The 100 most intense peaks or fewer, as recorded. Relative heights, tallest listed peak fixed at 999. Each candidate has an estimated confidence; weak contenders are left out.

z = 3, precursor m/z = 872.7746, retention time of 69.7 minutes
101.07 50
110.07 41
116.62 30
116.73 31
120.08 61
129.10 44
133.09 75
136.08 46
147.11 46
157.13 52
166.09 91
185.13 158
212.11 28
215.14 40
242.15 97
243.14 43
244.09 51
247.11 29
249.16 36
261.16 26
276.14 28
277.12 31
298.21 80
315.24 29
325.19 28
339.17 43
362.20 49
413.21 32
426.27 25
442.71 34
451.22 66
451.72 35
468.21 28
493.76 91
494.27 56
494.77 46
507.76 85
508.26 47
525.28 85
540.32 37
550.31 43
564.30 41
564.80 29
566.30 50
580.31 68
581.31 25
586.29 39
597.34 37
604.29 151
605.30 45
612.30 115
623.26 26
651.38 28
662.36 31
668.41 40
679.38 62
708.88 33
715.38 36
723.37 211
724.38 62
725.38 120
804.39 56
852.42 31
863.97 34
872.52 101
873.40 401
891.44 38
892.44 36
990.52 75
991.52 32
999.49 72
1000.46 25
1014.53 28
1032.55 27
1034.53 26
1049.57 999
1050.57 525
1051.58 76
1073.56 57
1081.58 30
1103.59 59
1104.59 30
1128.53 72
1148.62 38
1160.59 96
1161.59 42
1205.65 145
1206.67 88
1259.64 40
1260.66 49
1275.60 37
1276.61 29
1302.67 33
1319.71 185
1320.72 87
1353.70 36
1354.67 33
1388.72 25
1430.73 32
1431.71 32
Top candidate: VM[+15.9949]AM[+15.9949]KPNPIILTFEFEPTYTGGK
Conf.: almost certain, 99%
Modified residues: oxidation on M2 and oxidation on M4
Calculated mass: 2615.3015 Da
Precursor mass error: +0.2 ppm
Backbone bonds with an ion: 14 of 22
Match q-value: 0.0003
Protein match: Octanoyltransferase, mitochondrial (LIP2, Q06005)
Location: 105-127
Taxon: Saccharomyces cerevisiae
Neutral mass: 2615.302 Da
Assigned peaks:
723.37,y7
525.28,y5
507.76,b9^2
1128.53,y10
999.49,y9
451.22,b8^2
724.38,y7 13C
120.08,immonium F
804.39,b7
362.20,y4
508.26,b9^2 13C
136.08,immonium Y
147.11,y1
129.10,y1-H2O
564.30,b10^2
1275.60,y11
451.72,b8^2 13C
442.71,b8-NH3^2
852.42,y8
662.36,b12-H2O^2
564.80,b10^2 13C
1276.61,y11 13C
247.11,b2
1014.53,b9
261.16,y3
Probably mixed in: ALLQNGVPNILSSSGFK/2 at m/z 872.99, with b2 185.13, b3 298.21, b4 426.27, b5 540.32, b6 597.34, y6 612.30, y10 1049.57, y12 1205.65, y13 1319.71

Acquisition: The specimen is from Saccharomyces cerevisiae. Recorded for this sample: material: mitochondria; genotype: wild type; method: Orbitrap Exploris 480, DDA positive mode. The peptides result from digestion with trypsin. Tandem mass spectra were obtained by HCD.